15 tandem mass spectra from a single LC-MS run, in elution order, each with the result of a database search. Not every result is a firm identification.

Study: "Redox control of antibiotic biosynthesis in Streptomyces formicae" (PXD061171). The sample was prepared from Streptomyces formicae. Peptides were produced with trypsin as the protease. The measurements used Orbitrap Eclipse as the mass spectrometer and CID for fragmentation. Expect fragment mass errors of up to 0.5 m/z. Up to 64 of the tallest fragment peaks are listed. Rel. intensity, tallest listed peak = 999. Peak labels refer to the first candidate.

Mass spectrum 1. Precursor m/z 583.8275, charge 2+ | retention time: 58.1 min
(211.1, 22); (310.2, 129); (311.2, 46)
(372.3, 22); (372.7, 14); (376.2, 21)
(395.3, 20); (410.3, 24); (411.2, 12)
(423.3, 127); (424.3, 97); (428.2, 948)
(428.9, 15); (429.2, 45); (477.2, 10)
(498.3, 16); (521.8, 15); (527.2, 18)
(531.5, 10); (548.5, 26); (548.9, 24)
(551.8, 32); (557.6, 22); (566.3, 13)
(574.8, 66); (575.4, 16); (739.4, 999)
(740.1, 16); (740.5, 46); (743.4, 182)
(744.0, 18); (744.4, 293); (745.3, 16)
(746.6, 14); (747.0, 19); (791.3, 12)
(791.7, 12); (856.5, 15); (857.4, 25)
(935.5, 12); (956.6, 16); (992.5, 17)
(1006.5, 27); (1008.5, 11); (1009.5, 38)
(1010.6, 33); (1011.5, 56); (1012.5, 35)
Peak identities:
| m/z | ion |
|---|---|
| 376.2 | b1 |
| 410.3 | y4-H2O |
| 428.2 | y4 |
| 574.8 | parent-H2O²⁺ |
| 739.4 | b4 |
Candidate: [+304.2071]-ATFDPVGR
How sure: 0.98
Theoretical neutral mass: 1165.6416 Da; Bonds covered: 2 of 7; Protein match: Regulatory protein (KY5_5875c, A0A291QHH1); Protein positions: 8-15; Order not shown by the fragments: T2-D4, P5-R8

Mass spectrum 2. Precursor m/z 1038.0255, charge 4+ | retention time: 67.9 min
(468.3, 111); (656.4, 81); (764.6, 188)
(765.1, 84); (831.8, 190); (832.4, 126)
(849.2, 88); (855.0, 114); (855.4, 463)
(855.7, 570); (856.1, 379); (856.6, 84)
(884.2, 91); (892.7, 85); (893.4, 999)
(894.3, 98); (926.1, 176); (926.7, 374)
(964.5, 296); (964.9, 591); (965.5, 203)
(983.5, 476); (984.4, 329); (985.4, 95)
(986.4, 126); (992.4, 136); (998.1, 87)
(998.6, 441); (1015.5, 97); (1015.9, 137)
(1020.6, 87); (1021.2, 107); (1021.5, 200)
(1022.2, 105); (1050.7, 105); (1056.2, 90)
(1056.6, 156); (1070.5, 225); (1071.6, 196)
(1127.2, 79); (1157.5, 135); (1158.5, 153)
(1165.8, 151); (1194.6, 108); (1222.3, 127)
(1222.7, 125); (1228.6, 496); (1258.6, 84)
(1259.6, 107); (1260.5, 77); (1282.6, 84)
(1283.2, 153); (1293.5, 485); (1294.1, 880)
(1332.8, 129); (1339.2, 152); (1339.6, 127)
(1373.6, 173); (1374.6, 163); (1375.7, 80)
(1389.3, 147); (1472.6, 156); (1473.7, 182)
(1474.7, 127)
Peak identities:
| m/z | ion |
|---|---|
| 468.3 | y4 |
| 656.4 | y6 |
| 764.6 | b17³⁺ |
| 849.2 | b12²⁺ |
| 855.7 | b20³⁺ |
| 893.4 | b21³⁺ |
| 964.9 | b23³⁺ |
| 983.5 | y9 |
| 984.4 | y9 13C |
| 998.6 | b24³⁺ |
| 1070.5 | y10 |
| 1127.2 | b28³⁺ |
| 1157.5 | y11 |
| 1258.6 | y12 |
| 1282.6 | b20²⁺ |
| 1293.5 | b33³⁺ |
| 1339.2 | b21²⁺ |
| 1373.6 | y13 |
| 1374.6 | y13 13C |
| 1472.6 | y14 |
Candidate: [+304.2071]-K[+304.2071]GTLSLASAGN[+0.9840]SNHDLDSDAIVDTSSPDDSTPVPR
How sure: 0.35
Could also be: [+304.2071]-K[+304.2071]GTLSLASAGNSN[+0.9840]HDLDSDAIVDTSSPDDSTPVPR 0.30; [+304.2071]-K[+304.2071]GTLSLASAGNSNHDLDSDAIVDTSSPDDSTPVPR at M+1 0.15; another sequence or form 0.20

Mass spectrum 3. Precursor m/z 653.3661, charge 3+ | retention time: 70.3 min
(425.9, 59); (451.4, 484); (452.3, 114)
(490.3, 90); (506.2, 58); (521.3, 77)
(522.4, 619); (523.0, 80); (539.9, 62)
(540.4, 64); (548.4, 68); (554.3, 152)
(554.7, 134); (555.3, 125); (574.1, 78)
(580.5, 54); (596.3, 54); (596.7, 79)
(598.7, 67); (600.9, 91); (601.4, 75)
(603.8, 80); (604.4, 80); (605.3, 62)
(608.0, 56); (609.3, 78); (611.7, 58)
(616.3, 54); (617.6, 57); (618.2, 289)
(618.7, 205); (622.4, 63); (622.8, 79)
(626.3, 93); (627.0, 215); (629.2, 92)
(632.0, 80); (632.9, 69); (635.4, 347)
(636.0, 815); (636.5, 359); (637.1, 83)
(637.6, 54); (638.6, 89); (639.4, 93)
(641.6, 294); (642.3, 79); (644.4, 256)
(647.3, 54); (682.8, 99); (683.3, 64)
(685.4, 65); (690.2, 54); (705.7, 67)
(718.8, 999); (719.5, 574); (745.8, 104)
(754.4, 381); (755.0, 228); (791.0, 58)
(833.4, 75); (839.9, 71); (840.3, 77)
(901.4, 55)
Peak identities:
| m/z | ion |
|---|---|
| 451.4 | y1 |
| 452.3 | y1 13C |
| 490.3 | y6²⁺ or b7²⁺ |
| 522.4 | y2 |
| 554.7 | b8²⁺ or y7-H2O²⁺ |
| 635.4 | y3 |
| 718.8 | b11²⁺ |
| 754.4 | b12²⁺ |
Candidate: [+304.2071]-AQAAADFETNLAK[+304.2071]
How sure: 0.75
Could also be: another sequence or form 0.25

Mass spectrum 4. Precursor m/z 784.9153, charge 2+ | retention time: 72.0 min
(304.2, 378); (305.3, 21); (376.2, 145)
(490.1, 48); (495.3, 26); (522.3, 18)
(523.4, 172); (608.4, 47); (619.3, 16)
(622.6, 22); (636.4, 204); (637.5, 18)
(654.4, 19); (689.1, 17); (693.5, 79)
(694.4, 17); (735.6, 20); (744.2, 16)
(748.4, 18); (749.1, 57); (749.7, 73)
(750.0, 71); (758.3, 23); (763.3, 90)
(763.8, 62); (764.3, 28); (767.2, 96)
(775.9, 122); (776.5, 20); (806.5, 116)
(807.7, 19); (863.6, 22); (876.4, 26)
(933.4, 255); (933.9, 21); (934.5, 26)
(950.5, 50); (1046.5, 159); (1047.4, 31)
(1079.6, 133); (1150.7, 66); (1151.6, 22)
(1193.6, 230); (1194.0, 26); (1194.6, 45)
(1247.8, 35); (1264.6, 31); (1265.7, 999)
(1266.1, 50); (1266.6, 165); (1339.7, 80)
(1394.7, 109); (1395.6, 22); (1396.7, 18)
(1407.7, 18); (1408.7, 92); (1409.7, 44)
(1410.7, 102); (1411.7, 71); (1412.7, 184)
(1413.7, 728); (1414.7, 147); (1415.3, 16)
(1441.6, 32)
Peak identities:
| m/z | ion |
|---|---|
| 304.2 | y2 |
| 376.2 | b1 |
| 490.1 | y4 |
| 495.3 | a2 |
| 523.4 | b2 |
| 608.4 | a3 |
| 619.3 | y5 |
| 636.4 | b3 |
| 637.5 | b3 13C |
| 693.5 | b4 |
| 694.4 | b4 13C |
| 763.3 | y7 |
| 775.9 | parent-H2O²⁺ |
| 806.5 | b5 |
| 863.6 | b6 |
| 876.4 | y8 |
| 933.4 | y9 |
| 950.5 | b7 |
| 1046.5 | y10 |
| 1047.4 | y10 13C |
| 1079.6 | b8 |
| 1150.7 | b9 |
| 1151.6 | b9 13C |
| 1193.6 | y11 |
| 1247.8 | b10-H2O |
| 1265.7 | b10 |
| 1394.7 | b11 |
| 1395.6 | b11 13C |
Candidate: [+304.2071]-AFIGLGSEADER
How sure: 0.99
Theoretical neutral mass: 1567.8167 Da; Bonds covered: 11 of 11; Protein match: DUF676 domain-containing protein (KY5_3666, A0A291QB45); Protein positions: 340-351; Order not shown by the fragments: none

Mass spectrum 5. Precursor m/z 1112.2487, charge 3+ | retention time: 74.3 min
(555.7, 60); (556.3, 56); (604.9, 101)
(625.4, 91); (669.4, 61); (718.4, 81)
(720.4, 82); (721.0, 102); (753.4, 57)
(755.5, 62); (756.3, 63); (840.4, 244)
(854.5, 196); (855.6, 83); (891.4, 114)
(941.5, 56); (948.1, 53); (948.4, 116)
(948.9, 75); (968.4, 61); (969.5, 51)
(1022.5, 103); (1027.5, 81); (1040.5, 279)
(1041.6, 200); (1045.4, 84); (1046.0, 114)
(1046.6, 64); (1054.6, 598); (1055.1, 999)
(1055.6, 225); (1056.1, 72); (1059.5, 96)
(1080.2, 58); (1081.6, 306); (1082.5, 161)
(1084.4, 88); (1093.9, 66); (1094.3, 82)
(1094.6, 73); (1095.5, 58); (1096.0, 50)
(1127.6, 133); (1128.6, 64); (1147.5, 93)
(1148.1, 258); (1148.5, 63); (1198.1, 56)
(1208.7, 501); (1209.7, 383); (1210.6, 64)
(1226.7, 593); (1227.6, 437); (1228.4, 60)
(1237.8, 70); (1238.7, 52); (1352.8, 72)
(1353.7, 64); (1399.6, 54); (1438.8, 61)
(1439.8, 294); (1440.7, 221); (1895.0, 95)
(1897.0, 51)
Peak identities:
| m/z | ion |
|---|---|
| 625.4 | y3 |
| 720.4 | y11²⁺ or b11²⁺ |
| 753.4 | y4 |
| 755.5 | b4 |
| 840.4 | y5 |
| 854.5 | b5 |
| 855.6 | b5 13C |
| 891.4 | b15²⁺ |
| 941.5 | b6 |
| 948.1 | b16²⁺ |
| 968.4 | y6 |
| 1022.5 | b7-H2O |
| 1040.5 | b7 |
| 1041.6 | b7 13C |
| 1046.0 | y18-NH3²⁺ or y18-H2O²⁺ |
| 1054.6 | y18²⁺ |
| 1081.6 | y7 |
| 1082.5 | y7 13C |
| 1127.6 | b8 |
| 1128.6 | b8 13C |
| 1148.1 | y20²⁺ |
| 1208.7 | b9-H2O |
| 1209.7 | b9-H2O 13C |
| 1226.7 | b9 |
| 1227.6 | b9 13C |
| 1237.8 | y9 |
| 1352.8 | y10 |
| 1353.7 | y10 13C |
| 1438.8 | b11 |
| 1439.8 | y11 |
| 1440.7 | y11 13C |
| 1895.0 | b16 |
Candidate: [+304.2071]-ATYDVSVSVPDGSQAISN[+0.9840]GVLQSQSSK[+304.2071] at M+1
How sure: 0.85
Could also be: [+304.2071]-ATYDVSVSVPDGSQAISNGVLQ[+0.9840]SQSSK[+304.2071] at M+1 0.05
Theoretical neutral mass: 3332.7233 Da; Bonds covered: 16 of 26; Protein match: Aminopeptidase N (KY5_7107c, A0A291QL00); Protein positions: 174-200; Order not shown by the fragments: A1-D4, P10-D11, G12-A15, G19-V20, S25-K27

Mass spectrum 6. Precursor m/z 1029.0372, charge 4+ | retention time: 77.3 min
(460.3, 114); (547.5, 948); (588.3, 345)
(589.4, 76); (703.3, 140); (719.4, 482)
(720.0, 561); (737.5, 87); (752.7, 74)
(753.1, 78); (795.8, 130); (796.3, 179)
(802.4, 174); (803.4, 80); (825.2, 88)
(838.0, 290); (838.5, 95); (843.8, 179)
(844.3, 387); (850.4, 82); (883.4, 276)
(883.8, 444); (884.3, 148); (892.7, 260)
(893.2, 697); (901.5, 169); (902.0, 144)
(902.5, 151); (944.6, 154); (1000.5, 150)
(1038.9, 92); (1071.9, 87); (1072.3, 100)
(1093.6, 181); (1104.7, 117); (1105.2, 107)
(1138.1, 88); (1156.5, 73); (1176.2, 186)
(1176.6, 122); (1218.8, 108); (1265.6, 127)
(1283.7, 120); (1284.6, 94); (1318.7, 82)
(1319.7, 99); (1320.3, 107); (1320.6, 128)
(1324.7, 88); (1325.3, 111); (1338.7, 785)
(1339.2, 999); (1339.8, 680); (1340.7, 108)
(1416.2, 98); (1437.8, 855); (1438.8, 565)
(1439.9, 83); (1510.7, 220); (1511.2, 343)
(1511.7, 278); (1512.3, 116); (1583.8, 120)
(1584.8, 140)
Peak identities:
| m/z | ion |
|---|---|
| 460.3 | y4 |
| 547.5 | b5²⁺ |
| 588.3 | y5 |
| 589.4 | y5 13C |
| 703.3 | y6 |
| 719.4 | y14²⁺ |
| 737.5 | b9²⁺ |
| 802.4 | y7 |
| 803.4 | y7 13C |
| 901.5 | y8 |
| 902.0 | b12²⁺ |
| 1000.5 | y9 |
| 1038.9 | b25³⁺ |
| 1071.9 | b26³⁺ |
| 1093.6 | b5 |
| 1156.5 | y22²⁺ |
| 1176.2 | b29³⁺ |
| 1218.8 | b30³⁺ |
| 1265.6 | y12-H2O or b19²⁺ |
| 1283.7 | y12 |
| 1284.6 | y12 13C |
| 1320.6 | y25²⁺ |
| 1339.2 | b20²⁺ |
| 1340.7 | y13 |
| 1416.2 | b22²⁺ |
| 1437.8 | y14 |
| 1438.8 | y14 13C |
| 1511.2 | y29²⁺ |
| 1584.8 | y15 |
Candidate: [+304.2071]-SK[+304.2071]PGDPALVLTN[+0.9840]GHC[+57.0215]VESGFPGPGEVVVDQPSTR
How sure: 0.90
Theoretical neutral mass: 4112.1134 Da; Bonds covered: 13 of 33; Protein match: Serine protease (KY5_5125, A0A291QFA6); Protein positions: 65-98; Order not shown by the fragments: S1-D5, P6-V9, L10-N12, G13-G19, P23-E25, P31-R34

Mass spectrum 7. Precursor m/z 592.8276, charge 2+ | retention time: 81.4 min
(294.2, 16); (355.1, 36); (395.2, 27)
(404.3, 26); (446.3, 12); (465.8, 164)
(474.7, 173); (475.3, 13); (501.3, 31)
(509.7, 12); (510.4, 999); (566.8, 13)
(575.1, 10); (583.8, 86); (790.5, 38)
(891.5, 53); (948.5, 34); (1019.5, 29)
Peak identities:
| m/z | ion |
|---|---|
| 294.2 | y3 |
| 395.2 | y4 |
| 404.3 | b1 |
| 583.8 | parent-H2O²⁺ |
| 790.5 | b5 |
| 891.5 | b6 |
| 948.5 | b7 |
| 1019.5 | b8 |
Candidate: [+304.2071]-VTGDLTGAF
How sure: 0.90
Theoretical neutral mass: 1183.6409 Da; Bonds covered: 5 of 8; Protein match: phospholipase C (KY5_5660, A0A291QGJ5); Protein positions: 469-477; Order not shown by the fragments: T2-L5

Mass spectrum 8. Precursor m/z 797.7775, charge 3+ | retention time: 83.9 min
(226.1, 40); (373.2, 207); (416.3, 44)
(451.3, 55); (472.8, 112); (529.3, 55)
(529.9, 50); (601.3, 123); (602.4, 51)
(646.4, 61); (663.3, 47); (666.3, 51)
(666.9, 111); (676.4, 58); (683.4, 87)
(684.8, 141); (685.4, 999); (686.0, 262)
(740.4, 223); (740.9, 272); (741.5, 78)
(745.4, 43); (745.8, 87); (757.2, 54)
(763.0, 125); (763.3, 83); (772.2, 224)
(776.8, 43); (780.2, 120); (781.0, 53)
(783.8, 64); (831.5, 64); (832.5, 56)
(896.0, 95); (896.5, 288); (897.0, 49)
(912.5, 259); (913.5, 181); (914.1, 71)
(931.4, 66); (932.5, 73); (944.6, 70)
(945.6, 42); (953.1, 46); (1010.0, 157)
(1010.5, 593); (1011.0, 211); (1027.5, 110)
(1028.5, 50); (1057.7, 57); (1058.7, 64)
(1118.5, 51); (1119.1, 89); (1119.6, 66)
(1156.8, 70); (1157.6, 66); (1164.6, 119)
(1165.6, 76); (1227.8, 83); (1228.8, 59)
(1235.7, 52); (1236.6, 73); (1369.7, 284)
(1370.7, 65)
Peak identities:
| m/z | ion |
|---|---|
| 373.2 | y3 |
| 472.8 | b6²⁺ |
| 601.3 | y5 |
| 602.4 | y5 13C |
| 646.4 | b3 |
| 683.4 | b10²⁺ |
| 685.4 | b4-H2O |
| 740.9 | b11²⁺ |
| 831.5 | b5 |
| 896.0 | b14²⁺ |
| 912.5 | y8 |
| 913.5 | y8 13C |
| 944.6 | b6 |
| 945.6 | b6 13C |
| 1010.5 | b16²⁺ |
| 1027.5 | y9 |
| 1028.5 | y9 13C |
| 1057.7 | b7 |
| 1058.7 | b17²⁺ |
| 1156.8 | b8 |
| 1164.6 | y10 |
| 1165.6 | y10 13C |
| 1227.8 | b9 |
| 1228.8 | b9 13C |
| 1235.7 | y11 |
Candidate: [+304.2071]-LVEGQLLVAHDPVDLDPTR
How sure: 0.99
Theoretical neutral mass: 2390.3130 Da; Bonds covered: 11 of 18; Protein match: Altered inheritance of mitochondria protein 6 (KY5_0770c, A0A291Q2Q2); Protein positions: 73-91; Order not shown by the fragments: L1-E3, G4-Q5, P12-D14, L15-D16, T18-R19

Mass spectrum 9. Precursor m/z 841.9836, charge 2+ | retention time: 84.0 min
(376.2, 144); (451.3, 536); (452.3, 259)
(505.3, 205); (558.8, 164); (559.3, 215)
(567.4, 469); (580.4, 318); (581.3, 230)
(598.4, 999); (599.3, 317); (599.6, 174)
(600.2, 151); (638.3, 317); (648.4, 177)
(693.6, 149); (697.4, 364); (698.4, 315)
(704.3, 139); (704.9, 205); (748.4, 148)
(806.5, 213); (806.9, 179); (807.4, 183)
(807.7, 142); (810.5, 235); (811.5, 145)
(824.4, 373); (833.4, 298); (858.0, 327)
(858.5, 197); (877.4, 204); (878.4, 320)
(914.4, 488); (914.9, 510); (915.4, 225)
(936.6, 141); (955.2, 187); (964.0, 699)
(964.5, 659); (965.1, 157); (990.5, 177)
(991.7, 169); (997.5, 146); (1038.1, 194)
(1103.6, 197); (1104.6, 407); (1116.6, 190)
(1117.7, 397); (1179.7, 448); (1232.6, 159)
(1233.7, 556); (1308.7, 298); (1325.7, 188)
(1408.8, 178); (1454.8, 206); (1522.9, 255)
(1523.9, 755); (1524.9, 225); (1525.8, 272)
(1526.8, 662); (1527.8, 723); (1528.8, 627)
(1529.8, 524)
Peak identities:
| m/z | ion |
|---|---|
| 376.2 | b1 |
| 451.3 | y1 |
| 505.3 | b2 |
| 580.4 | y2 |
| 693.6 | y3 |
| 748.4 | b4 |
| 806.5 | y4 |
| 877.4 | b5 |
| 990.5 | b6 |
| 1103.6 | b7 |
| 1232.6 | b8 |
Candidate: [+304.2071]-AEGWELLEK[+304.2071]
How sure: 0.90
Theoretical neutral mass: 1681.9536 Da; Bonds covered: 7 of 8; Order not shown by the fragments: G3-W4

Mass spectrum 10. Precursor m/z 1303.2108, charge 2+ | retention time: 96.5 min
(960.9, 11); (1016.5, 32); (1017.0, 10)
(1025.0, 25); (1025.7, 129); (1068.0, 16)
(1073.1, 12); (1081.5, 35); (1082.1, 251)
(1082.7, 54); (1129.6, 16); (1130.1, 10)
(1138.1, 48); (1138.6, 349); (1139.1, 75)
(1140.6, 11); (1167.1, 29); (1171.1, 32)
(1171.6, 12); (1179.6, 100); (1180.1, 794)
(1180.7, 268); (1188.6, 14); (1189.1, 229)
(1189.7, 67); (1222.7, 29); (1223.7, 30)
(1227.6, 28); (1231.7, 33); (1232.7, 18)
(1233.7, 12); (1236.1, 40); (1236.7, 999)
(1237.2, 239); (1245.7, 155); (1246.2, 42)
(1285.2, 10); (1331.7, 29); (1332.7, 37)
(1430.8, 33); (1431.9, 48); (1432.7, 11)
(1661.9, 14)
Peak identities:
| m/z | ion |
|---|---|
| 1082.1 | b17²⁺ |
| 1179.6 | b19-H2O²⁺ |
| 1189.1 | b19²⁺ |
| 1331.7 | b9 |
| 1430.8 | b10 |
Candidate: [+304.2071]-TAQFEHTLVVTETGTEILTLP at M+1
How sure: 0.80
Could also be: another sequence or form 0.20

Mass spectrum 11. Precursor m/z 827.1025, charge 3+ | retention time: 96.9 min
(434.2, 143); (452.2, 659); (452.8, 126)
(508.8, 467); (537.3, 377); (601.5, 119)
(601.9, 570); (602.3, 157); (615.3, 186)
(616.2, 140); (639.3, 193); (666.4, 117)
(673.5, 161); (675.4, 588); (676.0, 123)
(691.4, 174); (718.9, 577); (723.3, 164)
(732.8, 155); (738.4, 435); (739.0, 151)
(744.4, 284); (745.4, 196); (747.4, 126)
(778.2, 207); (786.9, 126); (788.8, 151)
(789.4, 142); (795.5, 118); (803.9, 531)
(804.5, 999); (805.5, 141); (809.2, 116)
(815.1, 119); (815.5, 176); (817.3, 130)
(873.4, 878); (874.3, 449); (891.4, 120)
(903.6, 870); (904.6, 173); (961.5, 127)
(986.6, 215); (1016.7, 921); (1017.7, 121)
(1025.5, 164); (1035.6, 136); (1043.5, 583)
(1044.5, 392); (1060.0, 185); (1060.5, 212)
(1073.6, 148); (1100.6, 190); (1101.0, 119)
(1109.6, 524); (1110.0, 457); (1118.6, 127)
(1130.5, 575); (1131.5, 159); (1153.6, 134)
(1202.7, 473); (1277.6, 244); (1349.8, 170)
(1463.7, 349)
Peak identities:
| m/z | ion |
|---|---|
| 434.2 | b1 |
| 615.3 | y6 |
| 639.3 | y12²⁺ |
| 666.4 | b10-H2O²⁺ |
| 673.5 | b4-H2O |
| 675.4 | b10²⁺ |
| 691.4 | b4 |
| 718.9 | b11²⁺ |
| 723.3 | y14-H2O²⁺ |
| 732.8 | y14²⁺ |
| 738.4 | b12-H2O²⁺ |
| 744.4 | y7 |
| 747.4 | b12²⁺ |
| 788.8 | y15²⁺ |
| 803.9 | b13²⁺ |
| 804.5 | b5 |
| 805.5 | b5 13C |
| 873.4 | y8 |
| 874.3 | y8 13C |
| 903.6 | b6 |
| 904.6 | b6 13C |
| 961.5 | b16²⁺ |
| 986.6 | y9 |
| 1016.7 | b7 |
| 1017.7 | b7 13C |
| 1025.5 | b17²⁺ or y10-H2O |
| 1043.5 | y10 |
| 1044.5 | y10 13C |
| 1060.5 | b18²⁺ |
| 1073.6 | b8 |
| 1100.6 | b19-H2O²⁺ |
| 1109.6 | b19²⁺ |
| 1130.5 | y11 |
| 1131.5 | y11 13C |
| 1153.6 | b20²⁺ |
| 1202.7 | b9 |
| 1277.6 | y12 |
| 1349.8 | b10 |
| 1463.7 | y14 |
Candidate: [+304.2071]-EIGSIVLGEFSGIEEGQS[-18.0106]VSR
How sure: 0.75
Could also be: [+304.2071]-EIGSIVLGEFSGIEEGQSVS[-18.0106]R 0.10; another sequence or form 0.15
Protein match: ATP synthase subunit alpha (atpA, A0A291QG55); Protein positions: 74-94

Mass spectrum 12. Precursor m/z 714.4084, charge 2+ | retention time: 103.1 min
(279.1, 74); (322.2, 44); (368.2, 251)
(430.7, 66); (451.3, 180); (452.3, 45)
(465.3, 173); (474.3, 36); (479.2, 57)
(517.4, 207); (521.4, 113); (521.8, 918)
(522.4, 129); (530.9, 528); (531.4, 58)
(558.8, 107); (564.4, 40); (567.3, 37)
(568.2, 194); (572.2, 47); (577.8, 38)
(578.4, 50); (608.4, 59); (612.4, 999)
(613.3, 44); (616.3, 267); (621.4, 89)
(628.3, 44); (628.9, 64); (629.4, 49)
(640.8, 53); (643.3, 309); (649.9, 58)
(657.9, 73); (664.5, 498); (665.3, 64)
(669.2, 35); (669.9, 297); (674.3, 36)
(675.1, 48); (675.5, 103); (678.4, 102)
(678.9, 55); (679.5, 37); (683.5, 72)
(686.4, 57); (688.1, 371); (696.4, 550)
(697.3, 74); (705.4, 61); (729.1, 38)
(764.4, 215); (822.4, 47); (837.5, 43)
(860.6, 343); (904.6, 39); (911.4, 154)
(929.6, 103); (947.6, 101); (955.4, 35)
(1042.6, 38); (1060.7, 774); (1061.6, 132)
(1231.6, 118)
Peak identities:
| m/z | ion |
|---|---|
| 368.2 | y3 |
| 517.4 | b2 |
| 568.2 | y5 |
| 664.5 | b3 |
| 665.3 | b3 13C |
| 764.4 | y7 |
| 860.6 | b5 |
| 911.4 | y8 |
| 929.6 | b6-H2O |
| 947.6 | b6 |
| 1042.6 | b7-H2O |
| 1060.7 | b7 |
| 1061.6 | b7 13C |
Candidate: [+304.2071]-IVFPVSIYDA
How sure: 0.99
Theoretical neutral mass: 1426.8033 Da; Bonds covered: 5 of 9; Order not shown by the fragments: I1-V2, P4-V5, Y8-A10

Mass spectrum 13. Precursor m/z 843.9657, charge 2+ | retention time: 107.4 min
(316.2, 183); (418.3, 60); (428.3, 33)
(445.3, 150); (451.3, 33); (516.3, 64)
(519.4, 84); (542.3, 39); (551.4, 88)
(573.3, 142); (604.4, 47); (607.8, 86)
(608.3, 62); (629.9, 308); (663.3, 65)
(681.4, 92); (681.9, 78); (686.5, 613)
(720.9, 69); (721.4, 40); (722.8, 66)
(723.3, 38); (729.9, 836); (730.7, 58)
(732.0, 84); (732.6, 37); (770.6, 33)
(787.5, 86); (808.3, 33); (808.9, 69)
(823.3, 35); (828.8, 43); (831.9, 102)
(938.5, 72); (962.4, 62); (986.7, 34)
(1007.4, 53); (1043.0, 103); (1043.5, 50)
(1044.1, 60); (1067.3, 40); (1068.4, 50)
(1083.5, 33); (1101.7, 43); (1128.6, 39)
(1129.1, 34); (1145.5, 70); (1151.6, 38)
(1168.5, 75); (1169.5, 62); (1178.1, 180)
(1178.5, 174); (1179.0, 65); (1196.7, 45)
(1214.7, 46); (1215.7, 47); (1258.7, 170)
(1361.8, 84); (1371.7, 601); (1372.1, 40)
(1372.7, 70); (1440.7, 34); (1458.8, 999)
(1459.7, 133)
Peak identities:
| m/z | ion |
|---|---|
| 316.2 | y3 |
| 542.3 | y5 |
| 604.4 | b2 |
| 986.7 | y9 |
| 1083.5 | y10 |
| 1145.5 | b7 |
| 1178.5 | y11-H2O |
| 1196.7 | y11 |
| 1258.7 | b8 |
| 1371.7 | b9 |
| 1440.7 | b10-H2O |
| 1458.8 | b10 |
| 1459.7 | b10 13C |
Candidate: [+304.2071]-WLPDAEEIISPL
How sure: 0.50
Could also be: [+304.2071]-WLPDAEELISPL 0.50

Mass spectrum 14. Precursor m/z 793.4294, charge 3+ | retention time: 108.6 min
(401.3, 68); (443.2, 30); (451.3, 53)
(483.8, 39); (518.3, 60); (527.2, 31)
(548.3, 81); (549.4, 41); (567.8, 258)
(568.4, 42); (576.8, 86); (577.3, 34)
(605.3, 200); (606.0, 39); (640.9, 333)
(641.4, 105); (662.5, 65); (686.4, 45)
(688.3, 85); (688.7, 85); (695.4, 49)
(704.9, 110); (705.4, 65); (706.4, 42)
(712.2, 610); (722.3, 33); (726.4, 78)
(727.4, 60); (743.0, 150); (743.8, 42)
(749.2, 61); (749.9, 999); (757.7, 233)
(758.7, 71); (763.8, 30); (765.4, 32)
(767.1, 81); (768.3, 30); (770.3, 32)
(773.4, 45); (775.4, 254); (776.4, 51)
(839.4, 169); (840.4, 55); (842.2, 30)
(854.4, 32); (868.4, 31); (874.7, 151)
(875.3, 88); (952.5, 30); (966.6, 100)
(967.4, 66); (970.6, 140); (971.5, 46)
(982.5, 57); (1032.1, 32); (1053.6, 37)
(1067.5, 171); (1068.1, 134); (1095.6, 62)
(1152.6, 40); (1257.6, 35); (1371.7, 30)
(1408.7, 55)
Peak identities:
| m/z | ion |
|---|---|
| 640.9 | b9²⁺ |
| 704.9 | b10²⁺ |
| 966.6 | b5 or b15²⁺ |
| 970.6 | y9 |
| 971.5 | y9 13C |
| 1032.1 | b16²⁺ |
| 1053.6 | b6 |
| 1067.5 | b17²⁺ |
| 1152.6 | b7 |
| 1408.7 | b10 |
Candidate: [+304.2071]-AQYWLSVGAQPTEPVMAIL
How sure: 0.60
Could also be: another sequence or form 0.40

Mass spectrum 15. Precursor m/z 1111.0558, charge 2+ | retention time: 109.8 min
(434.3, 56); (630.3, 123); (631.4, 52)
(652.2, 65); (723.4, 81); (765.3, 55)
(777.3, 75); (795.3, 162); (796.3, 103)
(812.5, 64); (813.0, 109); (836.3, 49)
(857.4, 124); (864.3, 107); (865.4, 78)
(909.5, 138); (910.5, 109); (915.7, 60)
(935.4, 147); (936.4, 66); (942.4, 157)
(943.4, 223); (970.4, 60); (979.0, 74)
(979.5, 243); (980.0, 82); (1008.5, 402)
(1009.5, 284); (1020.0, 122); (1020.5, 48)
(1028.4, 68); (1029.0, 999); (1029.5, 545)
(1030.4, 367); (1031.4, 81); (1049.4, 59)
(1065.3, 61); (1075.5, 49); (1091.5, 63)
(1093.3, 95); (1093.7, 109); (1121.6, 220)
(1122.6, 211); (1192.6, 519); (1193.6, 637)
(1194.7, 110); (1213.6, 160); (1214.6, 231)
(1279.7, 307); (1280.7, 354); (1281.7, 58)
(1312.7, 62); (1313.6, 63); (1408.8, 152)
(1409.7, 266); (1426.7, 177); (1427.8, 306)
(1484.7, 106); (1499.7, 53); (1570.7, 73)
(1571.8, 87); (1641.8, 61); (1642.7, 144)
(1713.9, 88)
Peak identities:
| m/z | ion |
|---|---|
| 434.3 | b1 |
| 652.2 | b3 |
| 723.4 | b4 |
| 777.3 | y8-H2O |
| 795.3 | y8 |
| 796.3 | y8 13C |
| 909.5 | b6 |
| 942.4 | y9 |
| 1008.5 | b7 |
| 1009.5 | b7 13C |
| 1029.5 | y10 |
| 1030.4 | y10 13C |
| 1121.6 | b8 |
| 1192.6 | b9 |
| 1213.6 | y12 |
| 1279.7 | b10 |
| 1312.7 | y13 |
| 1313.6 | y13 13C |
| 1408.8 | b11-H2O |
| 1426.7 | b11 |
| 1570.7 | b13 |
| 1571.8 | b13 13C |
| 1641.8 | b14 |
Candidate: [+304.2071]-EFAAGEVLASFGSAADEVF
How sure: 0.99
Theoretical neutral mass: 2220.0911 Da; Bonds covered: 11 of 18; Protein match: cAMP-binding proteins-catabolite gene activator and regulatory subunit of cAMP-dependent protein kinase (KY5_5379, A0A291QFU9); Protein positions: 115-133; Order not shown by the fragments: F2-A3, G5-E6, G12-S13, A15-F19